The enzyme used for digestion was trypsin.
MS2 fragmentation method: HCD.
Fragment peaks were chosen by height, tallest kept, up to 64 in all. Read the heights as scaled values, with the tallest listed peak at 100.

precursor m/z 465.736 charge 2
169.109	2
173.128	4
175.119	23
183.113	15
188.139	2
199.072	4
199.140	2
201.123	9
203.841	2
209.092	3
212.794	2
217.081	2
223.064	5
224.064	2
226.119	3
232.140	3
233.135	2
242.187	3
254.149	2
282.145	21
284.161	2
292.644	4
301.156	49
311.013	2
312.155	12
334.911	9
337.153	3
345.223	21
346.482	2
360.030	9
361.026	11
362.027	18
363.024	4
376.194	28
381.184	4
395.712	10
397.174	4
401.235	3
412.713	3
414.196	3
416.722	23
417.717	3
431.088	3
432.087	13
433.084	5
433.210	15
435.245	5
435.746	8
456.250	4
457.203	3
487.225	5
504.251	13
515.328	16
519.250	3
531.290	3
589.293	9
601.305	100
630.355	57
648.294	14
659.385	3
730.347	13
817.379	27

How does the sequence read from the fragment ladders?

Since the precursor at m/z 465.736 has charge 2+, its neutral mass is 929.457 Da.

y series, C-terminal residue first, counted from water plus a proton (19.018):
y1 175.119: +156.101 = R
y2 232.140: +57.021 = G
y4 376.194: +144.054 = a gap (could be G + S, in either order)
y5 504.251: +128.057 = Q
y6 601.305: +97.054 = P
y7 730.347: +129.042 = E
y8 817.379: +87.032 = S
From the last y ion up to MH+: 113.09 = L/I

These singly charged ions give only part of the sequence: LSEPQ[144.054]GR. I and L are not distinguished.

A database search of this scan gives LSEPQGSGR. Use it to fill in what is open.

GS accounts for the 144.054 gap (calc. 144.053).
The whole peptide comes to 929.457 Da, against 929.457 measured.

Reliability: 0.99
Matched peaks: 173.13 [a2] | 175.12 [y1] | 183.11 [b2-H2O] | 199.07 [SE-H2O internal] | 201.12 [b2] | 217.08 [SE internal] | 226.12 [PQ internal] | 232.14 [y2] | 292.64 [y6-NH3++] | 301.16 [y6++] | 312.16 [b3-H2O] | 376.19 [y4] | 487.23 [y5-NH3] | 504.25 [y5] | 601.31 [y6] | 730.35 [y7] | 817.38 [y8]